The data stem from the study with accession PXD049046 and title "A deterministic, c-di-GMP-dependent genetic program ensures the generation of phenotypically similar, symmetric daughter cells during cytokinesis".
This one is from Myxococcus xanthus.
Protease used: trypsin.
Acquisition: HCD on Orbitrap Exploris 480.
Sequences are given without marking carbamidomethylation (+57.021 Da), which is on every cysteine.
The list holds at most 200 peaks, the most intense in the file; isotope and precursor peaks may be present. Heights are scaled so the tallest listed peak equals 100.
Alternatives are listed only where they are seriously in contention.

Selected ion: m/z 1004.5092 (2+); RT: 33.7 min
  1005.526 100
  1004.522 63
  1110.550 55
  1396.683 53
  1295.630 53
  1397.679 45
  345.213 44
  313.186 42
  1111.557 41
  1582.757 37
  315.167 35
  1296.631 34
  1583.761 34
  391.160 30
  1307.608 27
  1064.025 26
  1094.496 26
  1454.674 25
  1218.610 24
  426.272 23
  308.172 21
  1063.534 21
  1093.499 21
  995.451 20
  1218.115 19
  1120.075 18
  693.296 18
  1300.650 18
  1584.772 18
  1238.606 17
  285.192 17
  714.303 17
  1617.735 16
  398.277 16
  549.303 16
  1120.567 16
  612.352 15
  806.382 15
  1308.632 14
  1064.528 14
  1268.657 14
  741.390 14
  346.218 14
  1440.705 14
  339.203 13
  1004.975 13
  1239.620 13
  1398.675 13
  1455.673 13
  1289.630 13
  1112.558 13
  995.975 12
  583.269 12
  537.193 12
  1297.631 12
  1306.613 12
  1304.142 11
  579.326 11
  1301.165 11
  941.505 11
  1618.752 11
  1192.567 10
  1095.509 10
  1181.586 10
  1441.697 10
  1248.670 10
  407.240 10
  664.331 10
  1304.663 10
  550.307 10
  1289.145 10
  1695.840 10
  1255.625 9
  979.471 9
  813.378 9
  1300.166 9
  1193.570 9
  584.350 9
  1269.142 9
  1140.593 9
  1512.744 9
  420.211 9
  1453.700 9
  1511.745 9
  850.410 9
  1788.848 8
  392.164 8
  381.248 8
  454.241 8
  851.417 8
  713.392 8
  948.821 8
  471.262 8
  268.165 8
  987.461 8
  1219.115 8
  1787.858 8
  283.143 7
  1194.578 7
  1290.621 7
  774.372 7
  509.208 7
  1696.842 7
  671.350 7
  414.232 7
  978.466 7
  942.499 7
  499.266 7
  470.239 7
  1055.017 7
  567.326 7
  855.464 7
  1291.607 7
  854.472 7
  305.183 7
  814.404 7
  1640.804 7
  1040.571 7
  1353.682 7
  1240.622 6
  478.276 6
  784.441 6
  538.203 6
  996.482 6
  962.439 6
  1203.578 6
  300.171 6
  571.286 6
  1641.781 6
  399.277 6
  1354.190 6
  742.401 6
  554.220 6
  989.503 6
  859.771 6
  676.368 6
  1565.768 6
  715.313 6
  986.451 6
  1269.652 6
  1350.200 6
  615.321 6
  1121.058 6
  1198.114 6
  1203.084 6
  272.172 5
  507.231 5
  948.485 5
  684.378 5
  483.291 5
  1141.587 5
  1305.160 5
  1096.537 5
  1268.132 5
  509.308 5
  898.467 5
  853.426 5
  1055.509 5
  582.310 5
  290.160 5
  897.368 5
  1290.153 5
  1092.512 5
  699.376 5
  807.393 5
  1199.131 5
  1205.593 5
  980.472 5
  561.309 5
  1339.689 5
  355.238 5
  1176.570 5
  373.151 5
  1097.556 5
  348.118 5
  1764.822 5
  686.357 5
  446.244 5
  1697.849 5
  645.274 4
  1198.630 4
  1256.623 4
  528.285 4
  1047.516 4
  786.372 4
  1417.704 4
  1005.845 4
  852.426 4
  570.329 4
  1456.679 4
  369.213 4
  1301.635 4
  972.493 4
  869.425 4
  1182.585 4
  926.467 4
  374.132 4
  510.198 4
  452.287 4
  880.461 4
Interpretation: GAALLWTGGAPSLVMYDGTK 99%
Modifications: none; Monoisotopic mass: 2007.0135 Da; Mass error: -4.8 ppm; Explained intensity: 30%; Cleavages seen: 13 of 19; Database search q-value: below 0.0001; Order taken from the database: G1-L4, P11-S12, G18-K20
Fragment matches: 1110.55 -> y10, 1396.68 -> y14, 1295.63 -> y13, 1397.68 -> y14 isotope, 313.19 -> b4, 1111.56 -> y10 isotope, 1582.76 -> y15, 1296.63 -> y13 isotope, 1583.76 -> y15 isotope, 426.27 -> b5, 1584.77 -> y15 2nd isotope, 1238.61 -> y12, 285.19 -> a4, 714.30 -> y6, 398.28 -> a5, 612.35 -> b6, 1239.62 -> y12 isotope, 1398.68 -> y14 2nd isotope, 1112.56 -> y10 2nd isotope, 583.27 -> y5, 1297.63 -> y13 2nd isotope, 1181.59 -> y11, 1695.84 -> y16, 813.38 -> y7, 420.21 -> y4, 713.39 -> b7, 509.21 -> int VMYD, 1696.84 -> y16 isotope, 305.18 -> y3, 1240.62 -> y12 2nd isotope, 399.28 -> a5 isotope, 898.47 -> b10, 1697.85 -> y16 2nd isotope, 528.29 -> int PSLVM, 369.21 -> int APSL, 1182.59 -> y11 isotope, 926.47 -> y8, 880.46 -> b10-H2O
Another precursor seems to contribute: SNLVGM(+15.99)GVLPLQFEAGQDAQSLGLTGHEK [z=3] - 315.17 -> b3, 414.23 -> b4, 470.24 -> y4, 571.29 -> y5, 741.39 -> y7, 854.47 -> y8, 941.51 -> y9, 1140.59 -> y11, 1255.63 -> y12, 1440.71 -> y14, 1511.75 -> y15, 1787.86 -> y17